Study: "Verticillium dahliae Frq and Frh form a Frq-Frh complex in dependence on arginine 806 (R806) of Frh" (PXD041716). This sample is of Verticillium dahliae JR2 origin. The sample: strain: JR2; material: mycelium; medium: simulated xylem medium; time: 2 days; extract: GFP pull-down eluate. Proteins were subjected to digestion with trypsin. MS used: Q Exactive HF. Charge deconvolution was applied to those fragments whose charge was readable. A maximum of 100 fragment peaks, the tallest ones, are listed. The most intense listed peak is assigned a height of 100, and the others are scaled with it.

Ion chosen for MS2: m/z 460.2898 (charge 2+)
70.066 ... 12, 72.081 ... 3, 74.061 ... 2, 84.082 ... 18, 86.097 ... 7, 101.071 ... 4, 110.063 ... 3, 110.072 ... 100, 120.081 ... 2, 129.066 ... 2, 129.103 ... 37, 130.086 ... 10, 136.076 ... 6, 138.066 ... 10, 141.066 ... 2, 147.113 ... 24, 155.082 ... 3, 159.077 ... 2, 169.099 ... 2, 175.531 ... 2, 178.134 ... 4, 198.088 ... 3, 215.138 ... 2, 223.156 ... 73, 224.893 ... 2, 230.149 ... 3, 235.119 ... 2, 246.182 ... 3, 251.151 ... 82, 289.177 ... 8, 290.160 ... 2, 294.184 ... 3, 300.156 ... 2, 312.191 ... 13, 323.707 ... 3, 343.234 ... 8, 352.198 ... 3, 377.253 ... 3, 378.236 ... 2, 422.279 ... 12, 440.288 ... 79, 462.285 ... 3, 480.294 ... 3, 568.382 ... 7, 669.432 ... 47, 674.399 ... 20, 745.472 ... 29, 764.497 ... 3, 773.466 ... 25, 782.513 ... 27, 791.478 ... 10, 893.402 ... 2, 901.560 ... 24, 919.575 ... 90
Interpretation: HLTKPPVK
Confidence: firm, 99%
Mods: none; Molecular formula: C43H74N12O10; Theoretical neutral mass: 918.5651 Da; Precursor error: -0.0 ppm; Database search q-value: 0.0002; Protein match: DUF6699 domain-containing protein (BJF96_g31, A0A2J8EHD7); Position in protein: 77-84; Organism: Verticillium dahliae; Precursor neutral mass: 918.565 Da; Cleavage: one end was not made by the enzyme; Order not fixed by the main ion series: none
Peak identities:
| m/z | ion |
|---|---|
| 70.066 | Imm-P |
| 72.081 | Imm-V |
| 74.061 | Imm-T |
| 84.082 | Imm-K-NH3 |
| 86.097 | Imm-L/I |
| 110.072 | Imm-H |
| 129.103 | y1-H2O |
| 130.086 | y1-NH3 |
| 147.113 | y1 |
| 215.138 | int. LT |
| 223.156 | a2 |
| 230.149 | int. TK |
| 246.182 | y2 |
| 251.151 | b2 |
| 289.177 | b5(2+) |
| 294.184 | int. PPV |
| 343.234 | y3 |
| 352.198 | b3 |
| 378.236 | b7-H2O(2+) |
| 422.279 | y4-H2O |
| 440.288 | y4 |
| 462.285 | b4-H2O |
| 480.294 | b4 |
| 568.382 | y5 |
| 669.432 | y6 |
| 674.399 | b6 |
| 745.472 | a7 |
| 764.497 | y7-H2O |
| 773.466 | b7 |
| 782.513 | y7 |
| 919.575 | precursor |